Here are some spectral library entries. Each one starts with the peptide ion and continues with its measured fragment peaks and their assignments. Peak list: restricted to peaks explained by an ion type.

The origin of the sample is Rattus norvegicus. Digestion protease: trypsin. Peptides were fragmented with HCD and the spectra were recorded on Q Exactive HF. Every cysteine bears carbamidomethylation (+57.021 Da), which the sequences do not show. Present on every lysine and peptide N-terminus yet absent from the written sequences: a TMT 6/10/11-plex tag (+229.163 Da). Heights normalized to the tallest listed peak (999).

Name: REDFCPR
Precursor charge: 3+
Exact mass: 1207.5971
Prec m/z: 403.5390
Product m/z Abundance   annotation
-----------------------------------
102.05      94          immonium E
112.09      207         immonium R-NH3
120.08      475         immonium F
133.04      222         immonium C(cam)
158.09      183         y1-NH3
175.12      717         y1
193.64      72          b1 2+
230.17      433         cleaved tag
255.14      259         y2-NH3
258.16      66          b2 2+
272.17      521         y2
315.67      999         b3 2+
389.21      96          b4 2+
432.20      174         y3
469.23      149         b5 2+
498.29      68          b2-NH3
579.27      580         y4
613.31      223         b3-NH3
760.39      52          b4-NH3
Match probability: 0.99

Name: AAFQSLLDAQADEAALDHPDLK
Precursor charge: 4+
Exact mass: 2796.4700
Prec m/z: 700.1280
Product m/z Abundance   annotation
-----------------------------------
101.07      178         immonium Q
110.07      167         immonium H
120.08      360         immonium F
187.07      111         int DA
200.10      160         int AQ
201.12      141         int SL
229.12      141         int LD
230.17      319         cleaved tag
315.13      106         int DAQ
316.11      103         int ADE
372.24      212         b2
376.28      421         y1
387.15      101         int ADEA
419.75      166         y5 2+
489.36      444         y2
519.31      395         b3
533.81      130         y7 2+
569.33      180         y8 2+
604.39      110         y3
604.85      209         y9 2+
647.37      484         b4
669.37      192         y10 2+
716.39      780         b5-H2O
726.88      404         y11 2+
734.41      999         b5
762.40      689         y12 2+
817.92      287         y13-NH3 2+
826.43      229         y13 2+
829.48      137         b6-H2O
838.50      268         y5
847.49      745         b6
861.95      242         y14 2+
910.95      93          y15-NH3 2+
919.46      476         y15 2+
953.53      218         y6
960.58      142         b7
976.01      148         y16 2+
1066.61     103         y7
1075.60     184         b8
Match probability: 0.99

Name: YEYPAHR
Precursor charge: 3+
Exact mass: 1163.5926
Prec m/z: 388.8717
Product m/z Abundance   annotation
-----------------------------------
102.06      98          immonium E
110.07      262         immonium H
112.09      33          immonium R-NH3
136.08      999         immonium Y
158.09      37          y1-NH3
175.12      269         y1
230.17      433         cleaved tag
240.64      43          y4 2+
312.18      109         y2
383.21      87          y3
393.23      86          b1
480.27      170         y4
494.28      53          a2
522.28      225         b2
657.35      24          a3
685.34      53          b3
Match probability: 0.99

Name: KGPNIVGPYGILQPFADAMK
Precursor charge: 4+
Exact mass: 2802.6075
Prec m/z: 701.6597
Product m/z Abundance   annotation
-----------------------------------
101.07      76          immonium Q
120.08      147         immonium F
136.08      63          immonium Y
217.13      164         int PF-CO
230.17      106         cleaved tag
242.15      98          int LQ
245.13      128         int PF
316.17      61          int PFA
376.28      299         y1
431.19      109         int PFAD
484.82      51          b5 2+
502.23      32          int PFADA
504.77      163         y7 2+
507.32      241         y2
534.35      173         b6 2+
559.80      42          y8-H2O 2+
562.86      198         b7 2+
578.35      243         y3
692.92      148         b9 2+
721.43      999         b10 2+
764.42      224         y5
777.98      698         b11 2+
834.52      266         b12 2+
898.55      200         b13 2+
911.49      78          y6
968.63      39          b5
1008.54     506         y7
1067.70     83          b6
1119.58     27          y8-NH3
1124.72     34          b7
Match probability: 0.99

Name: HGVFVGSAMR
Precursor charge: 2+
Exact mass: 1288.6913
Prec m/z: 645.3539
Product m/z Abundance   annotation
-----------------------------------
110.07      241         immonium H
158.09      72          y1-NH3
175.12      531         y1
230.17      999         cleaved tag
289.13      102         y2-NH3
304.16      68          int GVF
339.23      100         a1
367.23      288         b1
413.74      56          b6 2+
424.25      59          b2
448.25      102         b7-H2O 2+
483.77      73          b8-H2O 2+
495.32      55          a3
521.25      72          y5
523.32      155         b3
636.35      132         precursor-H2O 2+
670.38      98          b4
767.38      142         y7
769.45      69          b5
866.45      79          y8
913.50      61          b7
923.48      445         y9
984.53      73          b8
Match probability: 0.99

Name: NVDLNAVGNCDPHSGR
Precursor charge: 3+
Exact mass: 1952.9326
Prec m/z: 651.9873
Product m/z Abundance   annotation
-----------------------------------
110.07      231         immonium H
133.04      68          immonium C(cam)
175.12      96          y1
228.13      90          int LN
228.62      47          y4 2+
230.17      322         cleaved tag
232.14      64          y2
235.12      59          int PH
277.15      204         y5 2+
319.17      170         y3
344.21      75          b1
443.28      108         b2
456.23      65          y4
500.20      72          y9 2+
553.29      999         y5
558.31      627         b3
668.31      89          y6
671.39      357         b4
785.44      504         b5
856.48      615         b6
942.38      98          y8
955.55      104         b7
982.38      82          y9-NH3
999.41      641         y9
1012.57     56          b8
1098.48     99          y10
1401.67     61          b11
Match probability: 0.99